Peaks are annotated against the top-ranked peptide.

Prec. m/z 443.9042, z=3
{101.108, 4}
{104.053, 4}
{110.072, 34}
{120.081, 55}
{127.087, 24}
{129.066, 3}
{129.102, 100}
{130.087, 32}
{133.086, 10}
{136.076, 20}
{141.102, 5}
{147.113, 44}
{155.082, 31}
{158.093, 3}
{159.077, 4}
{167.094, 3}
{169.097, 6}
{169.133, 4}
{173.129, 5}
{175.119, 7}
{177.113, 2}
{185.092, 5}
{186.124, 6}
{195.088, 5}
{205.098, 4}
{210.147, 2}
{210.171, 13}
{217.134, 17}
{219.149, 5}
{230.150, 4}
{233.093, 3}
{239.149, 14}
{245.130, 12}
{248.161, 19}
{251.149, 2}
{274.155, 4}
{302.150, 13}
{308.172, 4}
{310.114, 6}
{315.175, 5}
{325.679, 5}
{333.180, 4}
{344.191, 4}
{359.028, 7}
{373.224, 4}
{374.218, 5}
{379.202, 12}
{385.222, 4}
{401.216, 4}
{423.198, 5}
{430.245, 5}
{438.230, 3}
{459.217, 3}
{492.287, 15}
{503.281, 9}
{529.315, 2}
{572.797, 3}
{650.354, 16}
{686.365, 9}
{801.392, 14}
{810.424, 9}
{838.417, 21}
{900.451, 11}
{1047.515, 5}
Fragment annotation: a1 = 101.108; Imm-M = 104.053; Imm-H = 110.072; Imm-F = 120.081; int. GP-28 = 127.087; y1-18 = 129.102; y1-17 = 130.087; b3-18(2+) = 133.086; y1 = 147.113; int. GP = 155.082; int. GH-28 = 167.094; b2-17 = 169.097; b2 = 186.124; int. GH = 195.088; int. PF-28 = 217.134; y2-18 = 230.150; int. MT = 233.093; int. PF = 245.130; y2 = 248.161; int. HL = 251.149; int. GPF = 302.150; int. GHL = 308.172; int. DGH = 310.114; y5(2+) = 315.175; y3 = 379.202; int. GPFV = 401.216; int. DGHL = 423.198; b4 = 430.245; prec-17(3+) = 438.230; y4 = 492.287; b5 = 529.315; y10(2+) = 572.797; y6 = 686.365; y7 = 801.392; a8 = 810.424; b8 = 838.417; y8 = 900.451; y9 = 1047.515
Best match: KGPFVDGHLMTK
Confidence: very strong, 99%
Alternatives: nothing close
Chemical formula: C60H96N16O16S
Calculated mass: 1328.6911 Da
Precursor mass error: -0.2 ppm
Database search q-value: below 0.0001
Organism: Bacillus subtilis
Precursor neutral mass: 1328.691 Da

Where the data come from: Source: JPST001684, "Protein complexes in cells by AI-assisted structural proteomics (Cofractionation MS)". Species of origin: Bacillus subtilis subsp. subtilis str. 168. Experimental condition: strain: 168. Proteolysis: trypsin. MS used: Q Exactive.